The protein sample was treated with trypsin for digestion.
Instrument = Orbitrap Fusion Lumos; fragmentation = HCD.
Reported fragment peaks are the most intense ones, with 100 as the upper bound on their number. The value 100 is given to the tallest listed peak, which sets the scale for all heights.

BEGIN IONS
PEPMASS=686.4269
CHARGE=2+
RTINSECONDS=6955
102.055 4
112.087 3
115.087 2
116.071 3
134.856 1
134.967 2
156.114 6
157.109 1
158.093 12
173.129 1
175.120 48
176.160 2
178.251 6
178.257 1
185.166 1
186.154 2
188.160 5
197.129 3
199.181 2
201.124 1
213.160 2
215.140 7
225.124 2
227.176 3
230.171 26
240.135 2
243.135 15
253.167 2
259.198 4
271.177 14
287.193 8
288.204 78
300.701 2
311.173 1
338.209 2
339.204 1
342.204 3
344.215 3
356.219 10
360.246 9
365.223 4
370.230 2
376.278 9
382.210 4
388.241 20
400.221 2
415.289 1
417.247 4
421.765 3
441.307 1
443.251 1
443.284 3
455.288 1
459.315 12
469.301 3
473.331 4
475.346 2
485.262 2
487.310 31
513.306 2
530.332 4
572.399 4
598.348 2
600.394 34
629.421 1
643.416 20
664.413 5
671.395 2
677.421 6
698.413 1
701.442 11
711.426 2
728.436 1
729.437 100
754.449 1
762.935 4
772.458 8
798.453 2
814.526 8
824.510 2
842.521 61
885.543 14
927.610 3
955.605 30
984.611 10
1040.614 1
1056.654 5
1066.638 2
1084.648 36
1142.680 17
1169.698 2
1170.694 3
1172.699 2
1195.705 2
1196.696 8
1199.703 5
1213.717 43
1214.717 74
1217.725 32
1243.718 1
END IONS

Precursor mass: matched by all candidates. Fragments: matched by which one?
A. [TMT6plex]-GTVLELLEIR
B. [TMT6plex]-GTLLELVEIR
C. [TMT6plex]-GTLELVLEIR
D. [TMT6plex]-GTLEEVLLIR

The answer is A. The matched b and y ions number 16 for A, 8 for B, 10 for C and 6 for D.

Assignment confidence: confident
Assigned peaks: immonium E (102.055), immonium R-NH3 (112.087), y1-H2O (157.109), y1-NH3 (158.093), internal TV-CO (173.129), y1 (175.120), internal VL-CO (185.166), internal LL-CO (199.181), internal TV (201.124), internal VL (213.160), internal LE-CO (215.140), internal LE-H2O (225.124), internal LL (227.176), cleaved tag (230.171), internal LE (243.135), a1 (259.198), y2-NH3 (271.177), b1 (287.193), y2 (288.204), internal LEL-H2O (338.209), internal VLE (342.204), internal LEL (356.219), a2 (360.246), b2-H2O (370.230), b2 (388.241), y3-NH3 (400.221), y3 (417.247), internal TVLE (443.251), internal VLEL (455.288), a3 (459.315), b3-H2O (469.301), internal ELLE (485.262), b3 (487.310), y4-NH3 (513.306), y4 (530.332), a4 (572.399), b4 (600.394), y5 (643.416), parent-H2O^2 (677.421), a5 (701.442), b5-H2O (711.426), b5 (729.437), y6-H2O (754.449), y6 (772.458), a6 (814.526), b6-H2O (824.510), b6 (842.521), y7 (885.543), a7 (927.610), b7 (955.605), y8 (984.611), a8 (1056.654), b8-H2O (1066.638), b8 (1084.648)